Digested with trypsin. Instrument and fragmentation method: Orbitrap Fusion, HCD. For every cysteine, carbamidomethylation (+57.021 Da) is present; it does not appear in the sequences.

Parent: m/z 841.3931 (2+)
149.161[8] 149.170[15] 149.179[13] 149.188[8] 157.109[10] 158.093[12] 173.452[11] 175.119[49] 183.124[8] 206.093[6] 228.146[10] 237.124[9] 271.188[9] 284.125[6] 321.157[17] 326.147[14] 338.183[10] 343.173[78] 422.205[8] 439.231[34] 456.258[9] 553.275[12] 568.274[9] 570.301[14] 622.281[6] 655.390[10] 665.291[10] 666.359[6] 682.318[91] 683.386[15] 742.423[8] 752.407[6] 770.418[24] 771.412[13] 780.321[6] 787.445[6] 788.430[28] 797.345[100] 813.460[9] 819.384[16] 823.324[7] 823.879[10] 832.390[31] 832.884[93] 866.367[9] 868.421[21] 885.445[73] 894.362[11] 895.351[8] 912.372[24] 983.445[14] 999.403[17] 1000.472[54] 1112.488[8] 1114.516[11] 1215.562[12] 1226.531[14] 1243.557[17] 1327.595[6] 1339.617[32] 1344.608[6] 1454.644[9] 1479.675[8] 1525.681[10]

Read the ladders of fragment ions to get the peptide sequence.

Precursor m/z 841.3931, charge 2+, neutral mass 1680.772 Da.

y series, C-terminal residue first, counted from water plus a proton (19.018):
y1 175.119: +156.101 = R
y2 338.183: +163.064 = Y
y3 439.231: +101.048 = T
y4 568.274: +129.043 = E
y5 682.318: +114.044 = N
y6 797.345: +115.027 = D
y7 912.372: +115.027 = maybe D
y8 999.403: +87.031 = S
y9 1112.488: +113.085 = L/I
y10 1226.531: +114.043 = N
y11 1339.617: +113.086 = L/I
y12 1454.644: +115.027 = D
y13 1525.681: +71.037 = A
Taking the last y ion from MH+ leaves 156.10 = R

Here is the b series, read from the N-terminus and starting from a proton (1.007):
b2 228.146: +227.139 = a mass that would fit A + R, or L/I + N, or Q + V
b3 343.173: +115.027 = D
b4 456.258: +113.085 = L/I
b5 570.301: +114.043 = N
b6 683.386: +113.085 = L/I
b7 770.418: +87.032 = S
b8 885.445: +115.027 = maybe D
b9 1000.472: +115.027 = D
b10 1114.516: +114.044 = N
b11 1243.557: +129.041 = E
b12 1344.608: +101.051 = T
Spacing between the final b ion and MH+ minus water: 319.16 = a mass that would fit R + Y

Result: RADLNLS[115.027]DNETYR, incomplete where a mass is shown. L stands for leucine or isoleucine, which have the same mass.

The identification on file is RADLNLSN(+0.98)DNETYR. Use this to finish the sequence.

N(+0.98) accounts for the 115.027 gap (calc. 115.027).
The whole peptide comes to 1680.770 Da, against 1680.772 measured.

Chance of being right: 0.99
Peak labels: 175.119: y1 | 338.183: y2 | 439.231: y3 | 568.274: y4 | 682.318: y5 | 797.345: y6 | 912.372: y7 | 999.403: y8 | 1112.488: y9 | 1226.531: y10 | 1339.617: y11 | 1454.644: y12 | 1525.681: y13 | 228.146: b2 | 343.173: b3 | 456.258: b4 | 570.301: b5 | 683.386: b6 | 770.418: b7 | 885.445: b8 | 1000.472: b9 | 1114.516: b10 | 1243.557: b11 | 622.281: b11++ | 1344.608: b12 | 157.109: y1-H2O | 158.093: y1-NH3 | 321.157: y2-NH3 | 422.205: y3-NH3 | 665.291: y5-NH3 | 780.321: y6-NH3 | 894.362: y7-H2O | 895.351: y7-NH3 | 326.147: b3-NH3 | 553.275: b5-NH3 | 666.359: b6-NH3 | 752.407: b7-H2O | 868.421: b8-NH3 | 983.445: b9-NH3 | 655.390: a6 | 742.423: a7 | 1215.562: a11 | 832.390: parent-H2O++ | 832.884: parent-NH3++